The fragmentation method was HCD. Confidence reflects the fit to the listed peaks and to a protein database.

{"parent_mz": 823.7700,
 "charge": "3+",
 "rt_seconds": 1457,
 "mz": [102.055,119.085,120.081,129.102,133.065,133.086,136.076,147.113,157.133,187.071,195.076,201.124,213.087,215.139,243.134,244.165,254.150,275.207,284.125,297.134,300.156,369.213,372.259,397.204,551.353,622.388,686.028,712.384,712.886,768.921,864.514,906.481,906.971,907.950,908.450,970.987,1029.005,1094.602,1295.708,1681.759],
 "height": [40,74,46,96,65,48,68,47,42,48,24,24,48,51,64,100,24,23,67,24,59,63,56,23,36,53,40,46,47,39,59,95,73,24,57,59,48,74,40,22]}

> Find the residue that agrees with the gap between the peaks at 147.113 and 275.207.
Here the gap is 128.094, a match for lysine (K) with its residue mass of 128.095.

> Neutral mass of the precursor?
2468.288 Da = 3 × (m/z − 1.00728).

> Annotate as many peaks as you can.
- y1-H2O, 129.10
- y15^2, 906.48
- y9, 1094.60
- Imm-Y, 136.08
- internal-ADL, 300.16
- y16^2, 970.99
- y7, 864.51
- y5, 622.39
- y1, 147.11
- y12^2+i, 712.89
- y12^2, 712.38
- Imm-E, 102.06
- y13^2, 768.92
- y4, 551.35
- y2, 275.21

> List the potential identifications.
TKADLEM[Oxidation]QIESLTEELAYLKK, probability 0.90

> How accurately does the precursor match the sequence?
m/z calculated: 823.7646. Resulting error: +6.5 ppm.

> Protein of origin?
Keratin, type I cytoskeletal 10 (KRT10, P13645), residues 265 to 285.

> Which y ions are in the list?
y1, y2, y4, y5, y7, y9, y12, y13, y15 and y16.